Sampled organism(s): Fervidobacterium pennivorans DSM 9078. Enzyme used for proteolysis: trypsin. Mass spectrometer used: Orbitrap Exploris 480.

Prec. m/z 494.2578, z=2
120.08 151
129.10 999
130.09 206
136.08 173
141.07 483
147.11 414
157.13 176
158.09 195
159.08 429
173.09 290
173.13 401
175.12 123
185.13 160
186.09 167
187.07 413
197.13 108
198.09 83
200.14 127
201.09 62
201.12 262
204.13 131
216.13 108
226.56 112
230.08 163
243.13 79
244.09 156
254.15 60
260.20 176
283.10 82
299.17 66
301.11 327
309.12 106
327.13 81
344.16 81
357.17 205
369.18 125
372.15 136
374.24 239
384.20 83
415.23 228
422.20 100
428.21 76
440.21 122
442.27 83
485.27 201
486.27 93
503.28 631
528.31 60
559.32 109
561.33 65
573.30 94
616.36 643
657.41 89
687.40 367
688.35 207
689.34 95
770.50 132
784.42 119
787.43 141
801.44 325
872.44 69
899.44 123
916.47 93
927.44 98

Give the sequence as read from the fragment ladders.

The precursor at m/z 494.2578, charge 2+, has a neutral mass of 986.501 Da.

y ladder, read from the C-terminal end, beginning with water plus a proton (19.018):
y1 147.11: +128.09 = K
y2 260.20: +113.09 = L/I
y3 374.24: +114.04 = N
y4 503.28: +129.04 = E
y5 616.36: +113.08 = L/I
y6 687.40: +71.04 = A
y7 801.44: +114.04 = N
y8 916.47: +115.03 = D
Gap from the last y ion to MH+: 71.04 = A

b ladder, starting at 1.007 for a proton, read from the N-terminus:
b 187.07: +186.06 = a gap (could be W, or A + D, or E + G, in either order)
b 301.11: +114.04 = N
b 372.15: +71.04 = A

Answer: the peptide is ADNAIENIK, with calculated mass 986.503 Da. The mass differences alone cannot distinguish L from I.

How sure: confident
Ion assignments: {"129.10": "y1-H2O+", "130.09": "y1-NH3+", "147.11": "y1+", "157.13": "internal AI-CO", "158.09": "internal NA-CO", "159.08": "a2+", "185.13": "internal AI", "186.09": "internal NA", "187.07": "b2+", "230.08": "internal DN", "243.13": "internal IE", "244.09": "internal EN", "260.20": "y2+", "283.10": "b3-H2O+", "299.17": "internal NAI", "301.11": "b3+", "344.16": "a4+", "372.15": "b4+", "374.24": "y3+", "428.21": "internal NAIE", "485.27": "y4-H2O+", "503.28": "y4+", "616.36": "y5+", "687.40": "y6+", "784.42": "y7-NH3+", "801.44": "y7+", "899.44": "y8-NH3+", "916.47": "y8+"}